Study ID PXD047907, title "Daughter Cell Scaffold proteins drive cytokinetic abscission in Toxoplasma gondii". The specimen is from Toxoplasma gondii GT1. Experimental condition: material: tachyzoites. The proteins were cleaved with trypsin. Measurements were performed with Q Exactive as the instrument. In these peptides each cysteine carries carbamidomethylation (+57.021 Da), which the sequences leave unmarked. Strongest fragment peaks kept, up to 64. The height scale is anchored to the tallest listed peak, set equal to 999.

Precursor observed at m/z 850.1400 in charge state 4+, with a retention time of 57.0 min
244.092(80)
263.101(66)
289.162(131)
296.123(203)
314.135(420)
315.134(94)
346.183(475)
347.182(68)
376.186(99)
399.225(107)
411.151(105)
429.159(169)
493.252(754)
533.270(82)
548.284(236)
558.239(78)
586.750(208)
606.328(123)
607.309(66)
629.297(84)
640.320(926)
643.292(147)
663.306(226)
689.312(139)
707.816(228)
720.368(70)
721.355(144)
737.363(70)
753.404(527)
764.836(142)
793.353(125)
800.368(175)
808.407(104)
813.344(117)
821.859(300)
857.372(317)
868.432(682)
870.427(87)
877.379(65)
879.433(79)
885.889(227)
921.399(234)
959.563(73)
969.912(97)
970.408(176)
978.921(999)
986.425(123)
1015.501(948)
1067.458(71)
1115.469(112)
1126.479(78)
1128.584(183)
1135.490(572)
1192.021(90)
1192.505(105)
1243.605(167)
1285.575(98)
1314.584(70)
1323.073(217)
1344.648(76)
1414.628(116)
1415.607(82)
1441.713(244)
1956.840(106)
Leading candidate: RIYDDHGEEGLENGGAGADPTDIFDLFFGGGR
Est. probability: 99%
Other candidates: none close
PTMs: none
Monoisotopic mass: 3396.5283 Da
Precursor error: +0.8 ppm
Share of listed intensity explained: 89%
Bonds covered: 25 of 31
Organism: Toxoplasma gondii
Measured neutral mass: 3396.531 Da
Stretches of unproven order: R1-D4, G7-E8, G30-R32
Fragment assignments: 289.162 [y3] | 346.183 [y4] | 493.252 [y5] | 640.320 [y6] | 753.404 [y7] | 868.432 [y8] | 1015.501 [y9] | 1128.584 [y10] | 1243.605 [y11] | 1344.648 [y12] | 1441.713 [y13] | 721.355 [y13(2+)] | 548.284 [b4] | 663.306 [b5] | 800.368 [b6] | 986.425 [b8] | 1115.469 [b9] | 558.239 [b9(2+)] | 586.750 [b10(2+)] | 1285.575 [b11] | 643.292 [b11(2+)] | 1414.628 [b12] | 707.816 [b12(2+)] | 764.836 [b13(2+)] | 793.353 [b14(2+)] | 821.859 [b15(2+)] | 857.372 [b16(2+)] | 885.889 [b17(2+)] | 921.399 [b18(2+)] | 1956.840 [b19] | 978.921 [b19(2+)] | 1135.490 [b22(2+)] | 1192.021 [b23(2+)] | 1323.073 [b25(2+)] | 813.344 [b15-NH3(2+)] | 877.379 [b17-NH3(2+)] | 969.912 [b19-H2O(2+)] | 970.408 [b19-NH3(2+)] | 1126.479 [b22-H2O(2+)] | 244.092 [int(EN)] | 263.101 [int(FD)] | 296.123 [int(DPT-H2O)] | 314.135 [int(DPT)] | 376.186 [int(DIF)] | 429.159 [int(DPTD)] | 689.312 [int(PTDIFD)]